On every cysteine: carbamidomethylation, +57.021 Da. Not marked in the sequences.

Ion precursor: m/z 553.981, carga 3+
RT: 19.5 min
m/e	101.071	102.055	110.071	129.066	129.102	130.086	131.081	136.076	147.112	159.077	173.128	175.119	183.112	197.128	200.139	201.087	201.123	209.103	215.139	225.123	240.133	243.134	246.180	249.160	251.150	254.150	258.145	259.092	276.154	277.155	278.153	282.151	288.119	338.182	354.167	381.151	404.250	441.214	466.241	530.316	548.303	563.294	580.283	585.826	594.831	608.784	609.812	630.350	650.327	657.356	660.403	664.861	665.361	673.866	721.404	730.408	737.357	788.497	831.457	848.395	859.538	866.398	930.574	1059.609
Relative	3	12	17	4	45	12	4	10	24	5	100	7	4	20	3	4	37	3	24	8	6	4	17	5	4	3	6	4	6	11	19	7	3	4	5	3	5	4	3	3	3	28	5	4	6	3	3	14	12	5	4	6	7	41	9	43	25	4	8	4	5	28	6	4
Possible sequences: {"SLLSAEEAAKQKKEK": 0.99}
PTMs: none; Chemical formula: C71H126N20O25; Cleavages seen: 12 of 14; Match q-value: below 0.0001; From protein: Staphylococcal nuclease domain-containing protein 1 (SND1, Q7KZF4); Protein's organism: Homo sapiens; Observed mass: 1658.921 Da; Residues the ladder does not order: S1-L2, Q11-K12
Interpreted peaks:
mz,ion
101.071,Imm-Q
102.055,Imm-E
129.102,y1-18
130.086,y1-17
131.081,int. SA-28
147.112,y1
159.077,int. SA
173.128,a2
183.112,b2-18
200.139,int. AK
201.087,int. AE
201.123,b2
258.145,y2-18
259.092,int. EE
276.154,y2
288.119,int. SAE
404.250,y3
548.303,parent-17^3+
585.826,y10-18^2+
594.831,y10^2+
630.350,y11^2+
660.403,y5
664.861,y12-18^2+
665.361,y12-18^2+ isotope
673.866,y12^2+
721.404,y13-18^2+
730.408,y13^2+
788.497,y6
859.538,y7
930.574,y8
1059.609,y9

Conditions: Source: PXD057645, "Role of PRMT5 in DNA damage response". In terms of species, the sample is from Homo sapiens. The study examines PRMT5, a symmetric arginine dimethyltransferase, and its interacting nuclear and mitochondrial proteins in human cells, and evaluates arginine methylation of these partners. Proteins were cut into peptides with trypsin. Fragmentation was carried out by HCD, with Orbitrap Exploris 240 as the instrument.